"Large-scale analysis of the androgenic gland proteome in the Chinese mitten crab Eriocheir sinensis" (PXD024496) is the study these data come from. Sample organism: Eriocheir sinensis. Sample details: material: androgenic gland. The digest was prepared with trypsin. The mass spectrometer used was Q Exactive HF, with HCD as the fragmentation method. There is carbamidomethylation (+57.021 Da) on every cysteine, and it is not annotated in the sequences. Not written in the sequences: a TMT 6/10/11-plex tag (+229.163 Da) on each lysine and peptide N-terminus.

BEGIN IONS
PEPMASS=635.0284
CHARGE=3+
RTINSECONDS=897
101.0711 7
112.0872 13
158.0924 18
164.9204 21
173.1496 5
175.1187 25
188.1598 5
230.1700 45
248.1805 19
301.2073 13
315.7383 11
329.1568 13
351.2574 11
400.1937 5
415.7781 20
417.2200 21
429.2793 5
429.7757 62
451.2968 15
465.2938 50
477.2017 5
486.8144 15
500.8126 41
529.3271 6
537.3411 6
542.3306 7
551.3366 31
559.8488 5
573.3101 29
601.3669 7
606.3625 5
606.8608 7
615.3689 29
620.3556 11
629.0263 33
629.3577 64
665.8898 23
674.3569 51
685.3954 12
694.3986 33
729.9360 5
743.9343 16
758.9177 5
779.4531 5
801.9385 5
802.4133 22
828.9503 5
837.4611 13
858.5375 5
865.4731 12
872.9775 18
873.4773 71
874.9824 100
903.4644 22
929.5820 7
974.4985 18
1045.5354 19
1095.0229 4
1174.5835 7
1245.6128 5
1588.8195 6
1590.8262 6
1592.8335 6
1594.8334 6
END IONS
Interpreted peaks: y1 +R (175.1187) | y4 +ANG (417.2200) | y6 +GV (573.3101) | y7 +T (674.3569) | y8 +Q (802.4133) | y9 +T (903.4644) | y10 +A (974.4985) | y11 +A (1045.5354) | y12 +E (1174.5835) | y13 +A (1245.6128) | y14++ +K (801.9385) | b1 +A (301.2073) | b4 +KAE (858.5375) | b4++ (429.7757) | b5 +A (929.5820) | b5++ (465.2938) | b6++ +A (500.8126) | b7++ +T (551.3366) | b8++ +Q (615.3689) | b9++ +T (665.8898) | b10++ +G (694.3986) | b11++ +V (743.9343) | b12++ +A (779.4531) | y1-NH3 (158.0924) | y3-NH3 (329.1568) | y4-NH3 (400.1937) | b7-H2O++ (542.3306) | b8-H2O++ (606.3625) | b10-H2O++ (685.3954) | precursor-H2O+++ (629.0263) | precursor-NH3+++ (629.3577) | imm(Q) (101.0711) | imm(R-NH3) (112.0872) | cleaved tag (230.1700) | b8-H2O++ isotope (606.8608)
Peptide matches: {"AKAEAATQTGVANGR": 0.99}
Formula: C74[13C]8H141N23[15N]2O26
Calculated mass: 1902.0689 Da
From protein: ATP synthase subunit beta (ATPase, A0AAF0Z413)
Position in protein: 45-59
Measured neutral mass: 1902.063 Da
Termini: one end was not made by the enzyme
Order not fixed by the main ion series: N13-G14